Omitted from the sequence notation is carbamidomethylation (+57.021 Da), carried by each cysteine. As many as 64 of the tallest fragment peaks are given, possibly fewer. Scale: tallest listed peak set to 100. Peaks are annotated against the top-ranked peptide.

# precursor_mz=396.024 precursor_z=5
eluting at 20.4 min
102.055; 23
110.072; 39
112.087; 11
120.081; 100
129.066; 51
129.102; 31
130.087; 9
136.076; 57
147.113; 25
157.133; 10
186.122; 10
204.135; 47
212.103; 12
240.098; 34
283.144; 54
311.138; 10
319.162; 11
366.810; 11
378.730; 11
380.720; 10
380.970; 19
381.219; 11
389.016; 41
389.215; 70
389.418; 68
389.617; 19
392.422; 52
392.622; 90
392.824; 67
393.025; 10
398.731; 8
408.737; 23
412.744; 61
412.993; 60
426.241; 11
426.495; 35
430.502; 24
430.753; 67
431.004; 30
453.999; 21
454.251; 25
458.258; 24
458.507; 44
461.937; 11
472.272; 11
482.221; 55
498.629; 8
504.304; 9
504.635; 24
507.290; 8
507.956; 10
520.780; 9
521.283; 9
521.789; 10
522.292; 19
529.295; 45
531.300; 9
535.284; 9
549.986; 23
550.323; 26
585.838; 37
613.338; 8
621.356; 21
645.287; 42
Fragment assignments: [(102.055, "a1"), (110.072, "Imm-H"), (112.087, "Imm-R-NH3"), (129.102, "y1-H2O"), (130.087, "y1-NH3"), (147.113, "y1"), (186.122, "y2-H2O"), (204.135, "y2"), (240.098, "b2-H2O"), (311.138, "b3-H2O"), (392.422, "prec-H2O(5+)"), (392.622, "prec-NH3(5+)"), (392.824, "prec-NH3(5+) 13C"), (393.025, "prec-NH3(5+) 13C2"), (472.272, "y8(2+)"), (504.304, "y13(3+)"), (520.780, "y9-NH3(2+)"), (521.283, "y9-NH3(2+) 13C"), (521.789, "y9-NH3(2+) 13C2"), (529.295, "y9(2+)"), (549.986, "y14(3+)"), (550.323, "y14(3+) 13C"), (585.838, "y10(2+)"), (621.356, "y11(2+)")]
Best match: EQAHRIALNLREQGRGK (0.99)
Mods: none
Calculated monoisotopic mass: 1975.0824 Da
Share of listed intensity explained: 35%
Neutral mass: 1975.084 Da
Residues whose order the peaks leave open: E1-A3, R5-I6, L10-R15

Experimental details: The sample under study is from Homo sapiens. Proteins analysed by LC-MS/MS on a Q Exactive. Experimental condition: method: Q Exactive, LC-MS/MS. The peptides come from proteins digested with trypsin. These are HCD spectra.